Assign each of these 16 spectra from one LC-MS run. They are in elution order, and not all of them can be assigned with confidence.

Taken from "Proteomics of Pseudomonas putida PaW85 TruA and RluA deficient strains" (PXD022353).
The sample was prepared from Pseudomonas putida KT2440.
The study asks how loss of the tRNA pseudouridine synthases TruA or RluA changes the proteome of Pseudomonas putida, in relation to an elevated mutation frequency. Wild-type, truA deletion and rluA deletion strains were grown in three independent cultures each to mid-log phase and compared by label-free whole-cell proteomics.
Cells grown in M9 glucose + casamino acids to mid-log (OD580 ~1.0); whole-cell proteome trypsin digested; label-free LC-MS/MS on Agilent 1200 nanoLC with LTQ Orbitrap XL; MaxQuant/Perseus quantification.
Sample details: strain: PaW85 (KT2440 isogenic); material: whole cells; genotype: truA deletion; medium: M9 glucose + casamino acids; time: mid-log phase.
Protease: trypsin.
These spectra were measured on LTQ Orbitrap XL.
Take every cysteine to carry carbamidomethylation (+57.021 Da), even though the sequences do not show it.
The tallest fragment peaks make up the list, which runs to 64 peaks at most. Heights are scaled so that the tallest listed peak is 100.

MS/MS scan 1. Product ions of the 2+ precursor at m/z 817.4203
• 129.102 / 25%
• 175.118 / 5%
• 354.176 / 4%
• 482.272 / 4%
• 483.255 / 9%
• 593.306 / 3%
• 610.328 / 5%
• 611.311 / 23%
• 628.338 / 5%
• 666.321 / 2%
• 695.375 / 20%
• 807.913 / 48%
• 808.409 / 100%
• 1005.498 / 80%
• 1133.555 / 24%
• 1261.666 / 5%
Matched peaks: 175.118: y1 | 354.176: b3-H2O | 482.272: b4-H2O | 483.255: b4-NH3 | 610.328: b5-H2O | 611.311: b5-NH3 | 628.338: b5 | 666.321: y5 | 695.375: y11²⁺ | 807.913: p-H2O²⁺ | 808.409: p-NH3²⁺ | 1005.498: y8 | 1133.555: y9
Putative peptide: QDKKQPLETFNER isolated at M+1 [very high, 99%]
Elemental formula: C70H113N21O24 | Calculated monoisotopic mass: 1631.8267 Da | Matched intensity: 91% | Observed mass: 1632.826 Da (M+1 peak)

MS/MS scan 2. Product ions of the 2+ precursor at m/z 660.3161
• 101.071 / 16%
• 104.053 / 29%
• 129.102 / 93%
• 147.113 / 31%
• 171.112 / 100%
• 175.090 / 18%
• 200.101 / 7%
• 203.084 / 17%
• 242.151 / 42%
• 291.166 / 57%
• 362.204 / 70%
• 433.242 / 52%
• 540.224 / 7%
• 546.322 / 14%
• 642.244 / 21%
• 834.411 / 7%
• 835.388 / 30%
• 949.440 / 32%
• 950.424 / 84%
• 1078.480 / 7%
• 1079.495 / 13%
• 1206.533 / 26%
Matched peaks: 101.071: immonium Q | 129.102: y1-H2O | 147.113: y1 | 171.112: b2 | 200.101: int(AAG) | 242.151: b3 | 291.166: y3 | 362.204: y4 | 433.242: y5 | 546.322: y6 | 834.411: y8 | 949.440: y9 | 1078.480: y10 | 1206.533: y12
Putative peptide: LGAQ[Deamidated]DCQLAAGSK [moderate, 65%]; LGAQDCQ[Deamidated]LAAGSK [very low, 30%]
Observed mass: 1318.618 Da

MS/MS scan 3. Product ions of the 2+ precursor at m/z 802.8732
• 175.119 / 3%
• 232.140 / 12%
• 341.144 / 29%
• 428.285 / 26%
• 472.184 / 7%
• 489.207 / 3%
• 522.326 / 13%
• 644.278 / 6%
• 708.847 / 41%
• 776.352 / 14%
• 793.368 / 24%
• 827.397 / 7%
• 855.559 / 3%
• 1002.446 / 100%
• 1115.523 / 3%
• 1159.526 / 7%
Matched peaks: 175.119: y1 | 341.144: b3-NH3 | 472.184: b4-NH3 | 489.207: b4 | 776.352: y7 | 793.368: p-H2O²⁺ | 1002.446: y9
Putative peptide: QTQMLPEGETDQAR isolated at M+1 [high, 90%]
Elemental formula: C64H106N20O26S | Calculated monoisotopic mass: 1602.7308 Da | Matched intensity: 61% | Observed mass: 1603.732 Da (M+1 peak)

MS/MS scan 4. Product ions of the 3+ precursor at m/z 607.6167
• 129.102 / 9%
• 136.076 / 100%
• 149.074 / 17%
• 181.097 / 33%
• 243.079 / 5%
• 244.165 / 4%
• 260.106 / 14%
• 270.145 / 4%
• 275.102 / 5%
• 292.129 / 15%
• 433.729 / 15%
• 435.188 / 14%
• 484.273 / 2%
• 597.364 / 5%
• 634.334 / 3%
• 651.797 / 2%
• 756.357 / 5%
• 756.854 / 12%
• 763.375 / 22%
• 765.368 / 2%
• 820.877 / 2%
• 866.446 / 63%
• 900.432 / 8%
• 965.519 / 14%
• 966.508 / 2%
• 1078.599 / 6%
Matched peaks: 136.076: immonium Y | 275.102: b2-NH3 | 292.129: b2 | 435.188: y4 | 651.797: y11²⁺ | 756.357: y13-H2O²⁺ | 756.854: y13-NH3²⁺ | 763.375: y7 | 765.368: y13²⁺ | 820.877: y14-NH3²⁺ | 900.432: y8
Putative peptide: YQQVTDWHTRAPN[Deamidated]GF [high, 85%]
Elemental formula: C82H113N23O25 | Calculated monoisotopic mass: 1819.8278 Da | Matched intensity: 49% | Observed mass: 1819.828 Da

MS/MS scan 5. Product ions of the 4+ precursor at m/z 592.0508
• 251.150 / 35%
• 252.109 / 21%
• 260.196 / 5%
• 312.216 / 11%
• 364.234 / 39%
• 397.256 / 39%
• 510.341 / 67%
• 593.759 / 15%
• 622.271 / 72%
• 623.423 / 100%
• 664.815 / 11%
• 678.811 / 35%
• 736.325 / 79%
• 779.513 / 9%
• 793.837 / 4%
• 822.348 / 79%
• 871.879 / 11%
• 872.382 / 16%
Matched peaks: 251.150: int(LH) | 252.109: b2 | 260.196: y2 | 312.216: y5²⁺ | 364.234: int(ILH) | 397.256: y3 | 510.341: y4 | 593.759: b9²⁺ | 622.271: b10²⁺ | 623.423: y5 | 678.811: b11²⁺ | 736.325: b12²⁺ | 779.513: y7 | 793.837: b13²⁺ | 822.348: b14²⁺ | 871.879: b15²⁺ | 872.382: b15²⁺ isotope
Putative peptide: HNEEYERVEGLDN[Deamidated]GVILHLK [very high, 98%]
Elemental formula: C103H161N29O35 | Calculated monoisotopic mass: 2364.1710 Da | Matched intensity: 98% | Observed mass: 2364.174 Da

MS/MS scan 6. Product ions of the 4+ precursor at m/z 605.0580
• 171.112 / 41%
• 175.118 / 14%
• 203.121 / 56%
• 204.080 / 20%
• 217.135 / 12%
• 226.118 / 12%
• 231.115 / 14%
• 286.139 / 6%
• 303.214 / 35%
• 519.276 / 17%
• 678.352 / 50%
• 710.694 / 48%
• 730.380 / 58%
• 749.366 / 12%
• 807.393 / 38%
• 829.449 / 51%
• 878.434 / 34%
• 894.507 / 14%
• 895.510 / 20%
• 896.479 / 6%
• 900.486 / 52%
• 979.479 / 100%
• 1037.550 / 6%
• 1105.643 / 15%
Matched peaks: 171.112: b2 | 175.118: y1 | 286.139: b3 | 519.276: y10²⁺ | 710.694: y19³⁺ | 730.380: y7 | 829.449: y8 | 900.486: y9 | 1037.550: y10
Putative peptide: GLDPNKDQSYFLHAVGGQEIAR isolated at M+2 [moderate, 65%]; GLDPNKDQSYFLHAVGGEQIAR isolated at M+2 [very low, 25%]
Observed mass: 2416.203 Da (M+2 peak)

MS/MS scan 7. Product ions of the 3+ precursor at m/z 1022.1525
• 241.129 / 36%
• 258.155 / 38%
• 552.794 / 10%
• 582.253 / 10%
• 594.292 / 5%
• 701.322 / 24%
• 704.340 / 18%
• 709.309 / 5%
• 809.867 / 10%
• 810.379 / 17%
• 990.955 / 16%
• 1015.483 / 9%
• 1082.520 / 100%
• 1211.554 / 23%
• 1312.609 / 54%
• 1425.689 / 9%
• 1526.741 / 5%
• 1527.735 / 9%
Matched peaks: 241.129: b2-NH3 | 258.155: b2 | 594.292: y5 | 704.340: b5 | 709.309: y6 | 810.379: b15-H2O²⁺ | 990.955: b18²⁺ | 1015.483: p-H2O³⁺ | 1082.520: y9 | 1211.554: y10 | 1312.609: y11 | 1425.689: y12 | 1526.741: y13 | 1527.735: y13 isotope
Putative peptide: TRPWYKDGMN[Deamidated]ASGATLTEPYIDMTTNK isolated at M+2 [low, 55%]; TRPWYKDGMNASGATLTEPYIDMTTNK isolated at M+3 [very low, 35%]
Observed mass: 3063.436 Da (M+2 peak)

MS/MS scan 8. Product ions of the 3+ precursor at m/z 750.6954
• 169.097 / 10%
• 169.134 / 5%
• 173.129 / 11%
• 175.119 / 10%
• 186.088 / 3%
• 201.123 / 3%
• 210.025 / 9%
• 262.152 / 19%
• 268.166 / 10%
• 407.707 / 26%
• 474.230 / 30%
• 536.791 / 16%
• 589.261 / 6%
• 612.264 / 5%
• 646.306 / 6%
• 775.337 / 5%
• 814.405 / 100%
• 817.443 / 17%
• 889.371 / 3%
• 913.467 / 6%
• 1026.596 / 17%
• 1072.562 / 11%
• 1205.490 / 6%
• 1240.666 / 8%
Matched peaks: 169.097: int(PA) | 173.129: a2 | 175.119: y1 | 186.088: int(GQ) | 201.123: b2 | 268.166: int(VPA) | 407.707: y7²⁺ | 646.306: y5 | 814.405: y7 | 913.467: y8 | 1205.490: b12-H2O
Putative peptide: SIGDGQGETYNTLVPAIENDR isolated at M+1 [high, 90%]
Elemental formula: C94H149N27O37 | Calculated monoisotopic mass: 2248.0608 Da | Matched intensity: 55% | Observed mass: 2249.064 Da (M+1 peak)

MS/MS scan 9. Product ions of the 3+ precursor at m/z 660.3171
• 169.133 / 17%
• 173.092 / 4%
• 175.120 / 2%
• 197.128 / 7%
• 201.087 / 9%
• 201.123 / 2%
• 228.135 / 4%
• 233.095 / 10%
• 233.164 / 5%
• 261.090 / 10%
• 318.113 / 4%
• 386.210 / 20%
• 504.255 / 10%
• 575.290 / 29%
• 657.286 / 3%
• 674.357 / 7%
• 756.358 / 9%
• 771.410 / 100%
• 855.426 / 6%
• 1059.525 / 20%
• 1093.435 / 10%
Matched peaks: 169.133: int(PV-CO) | 173.092: a2 | 175.120: y1 | 197.128: int(PV) | 201.087: b2 | 228.135: int(VAG) | 386.210: y8²⁺ | 504.255: y5 | 575.290: y6 | 674.357: y7 | 771.410: y8 | 1093.435: b11
Putative peptide: AEFSPMGMGNAIPVAGSQGR isolated at M+2 [moderate, 80%]; AEFAPM[Oxidation]GMGNAIPVAGSQGR isolated at M+2 [very low, 10%]
Observed mass: 1977.929 Da (M+2 peak)

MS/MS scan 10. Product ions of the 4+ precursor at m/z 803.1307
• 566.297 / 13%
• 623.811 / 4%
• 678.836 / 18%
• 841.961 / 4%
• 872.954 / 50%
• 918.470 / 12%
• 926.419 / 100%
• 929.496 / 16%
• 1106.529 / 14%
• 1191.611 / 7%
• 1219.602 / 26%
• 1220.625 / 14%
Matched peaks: 566.297: y9²⁺ | 623.811: y10²⁺ | 678.836: b11²⁺ | 926.419: y15²⁺ | 1106.529: b9 | 1191.611: a10 | 1219.602: b10
Putative peptide: VREIGVYCELHPFDMDDEAIREFNPR isolated at M+2 [low, 60%]
Observed mass: 3208.494 Da (M+2 peak)

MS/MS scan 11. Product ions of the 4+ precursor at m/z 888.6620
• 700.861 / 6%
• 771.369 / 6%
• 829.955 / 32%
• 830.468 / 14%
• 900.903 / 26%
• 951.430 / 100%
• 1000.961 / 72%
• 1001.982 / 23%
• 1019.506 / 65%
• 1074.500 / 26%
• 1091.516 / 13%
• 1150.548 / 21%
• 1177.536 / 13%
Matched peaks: 771.369: y6 | 900.903: y15²⁺ | 951.430: y16²⁺ | 1000.961: y17²⁺ | 1074.500: y18²⁺ | 1177.536: y9
Putative peptide: VIETLCEVTN[Deamidated]GDAFVTSDVGQHQMFAAQYYR isolated at M+1 [low, 55%]
Observed mass: 3550.619 Da (M+1 peak)

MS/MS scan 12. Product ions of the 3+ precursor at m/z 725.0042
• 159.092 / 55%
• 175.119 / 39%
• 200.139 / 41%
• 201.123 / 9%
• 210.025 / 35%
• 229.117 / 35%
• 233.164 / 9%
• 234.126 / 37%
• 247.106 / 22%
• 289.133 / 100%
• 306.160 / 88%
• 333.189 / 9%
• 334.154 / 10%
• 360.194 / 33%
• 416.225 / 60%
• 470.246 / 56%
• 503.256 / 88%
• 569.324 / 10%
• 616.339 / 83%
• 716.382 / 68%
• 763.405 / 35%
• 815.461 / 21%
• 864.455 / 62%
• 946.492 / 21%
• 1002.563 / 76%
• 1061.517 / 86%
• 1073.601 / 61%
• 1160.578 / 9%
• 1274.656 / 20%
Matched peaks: 159.092: immonium W | 175.119: y1 | 306.160: a2 | 333.189: y3 | 334.154: b2 | 470.246: y4 | 716.382: y6 | 946.492: y8 | 1061.517: y9 | 1160.578: y10
Putative peptide: WFYDTNANVDMVFVHSAR isolated at M+1 [very high, 98%]
Elemental formula: C99H138N26O28S | Calculated monoisotopic mass: 2170.9895 Da | Matched intensity: 35% | Observed mass: 2171.991 Da (M+1 peak)

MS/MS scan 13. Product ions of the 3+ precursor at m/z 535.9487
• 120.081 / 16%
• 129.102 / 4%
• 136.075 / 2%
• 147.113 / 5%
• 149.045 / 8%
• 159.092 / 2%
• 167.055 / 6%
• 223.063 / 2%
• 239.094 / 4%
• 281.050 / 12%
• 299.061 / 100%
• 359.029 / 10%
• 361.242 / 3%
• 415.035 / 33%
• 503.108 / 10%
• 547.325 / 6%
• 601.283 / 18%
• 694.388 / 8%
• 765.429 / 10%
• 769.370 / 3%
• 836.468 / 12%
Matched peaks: 120.081: immonium F | 129.102: y1-H2O | 147.113: y1 | 159.092: immonium W | 361.242: y3 | 547.325: y4 | 601.283: b6 | 694.388: y5 | 765.429: y6 | 769.370: b8 | 836.468: y7
Putative peptide: IGLSDDPAAAFWTIK isolated at M+1 [very high, 99%]
Elemental formula: C75H113N17O22 | Calculated monoisotopic mass: 1603.8246 Da | Matched intensity: 32% | Observed mass: 1604.824 Da (M+1 peak)

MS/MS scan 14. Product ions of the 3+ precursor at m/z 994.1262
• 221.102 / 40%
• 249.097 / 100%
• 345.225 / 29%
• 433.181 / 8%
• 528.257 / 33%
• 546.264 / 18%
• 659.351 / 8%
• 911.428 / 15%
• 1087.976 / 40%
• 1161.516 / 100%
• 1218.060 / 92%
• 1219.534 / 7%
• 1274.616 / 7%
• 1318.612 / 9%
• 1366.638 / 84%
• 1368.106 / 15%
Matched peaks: 221.102: a2 | 249.097: b2 | 345.225: y3 | 433.181: b4 | 528.257: b5-H2O | 546.264: b5 | 659.351: b6 | 911.428: y22³⁺ | 1087.976: y17²⁺ | 1161.516: y18²⁺ | 1218.060: y19²⁺ | 1366.638: y22²⁺
Putative peptide: Q[Ammonia-loss]HPSILFNYMSTEQDWQEFRDGIR [low, 40%]
Observed mass: 2979.357 Da

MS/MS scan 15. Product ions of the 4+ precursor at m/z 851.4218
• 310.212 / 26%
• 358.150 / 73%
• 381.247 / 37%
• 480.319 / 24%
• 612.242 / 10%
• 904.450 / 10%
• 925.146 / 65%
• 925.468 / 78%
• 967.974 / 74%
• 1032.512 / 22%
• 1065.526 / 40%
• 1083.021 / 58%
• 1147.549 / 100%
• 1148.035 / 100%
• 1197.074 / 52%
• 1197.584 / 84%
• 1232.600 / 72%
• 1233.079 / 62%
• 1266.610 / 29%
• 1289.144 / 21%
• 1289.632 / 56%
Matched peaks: 310.212: int(PVL) | 358.150: b3 | 381.247: int(PVLA) | 480.319: int(PVLAV) | 612.242: b6-NH3 | 925.146: y27³⁺ | 967.974: y19²⁺ | 1032.512: y20²⁺ | 1083.021: y21²⁺ | 1147.549: y22²⁺ | 1197.074: y23²⁺ | 1197.584: y23²⁺ isotope | 1232.600: y24²⁺ | 1289.144: y25²⁺
Putative peptide: NGWGDVPVLAVETEGAASLHAAMQAGHSVELER isolated at M+1 [high, 85%]
Elemental formula: C146H229N43O49S | Calculated monoisotopic mass: 3400.6470 Da | Matched intensity: 66% | Observed mass: 3401.658 Da (M+1 peak)

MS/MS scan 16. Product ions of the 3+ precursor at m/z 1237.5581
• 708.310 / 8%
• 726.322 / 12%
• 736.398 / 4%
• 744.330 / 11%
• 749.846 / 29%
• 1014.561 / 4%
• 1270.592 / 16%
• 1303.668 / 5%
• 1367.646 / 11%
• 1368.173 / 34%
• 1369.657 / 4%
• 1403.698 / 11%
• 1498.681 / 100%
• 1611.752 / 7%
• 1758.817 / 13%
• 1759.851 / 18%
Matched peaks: 726.322: b7-H2O | 736.398: y6 | 744.330: b7 | 749.846: y14²⁺ | 1270.592: y12 | 1498.681: y14
Putative peptide: STPNSWAPMSYDPAMNTVFLPMGSSSTDIYGVER isolated at M+2 [low, 45%]; STPNSWAPMSYDPAMN[Deamidated]TVFLPMGSSSTDIYGVER isolated at M+1 [very low, 15%]
Observed mass: 3709.652 Da (M+2 peak)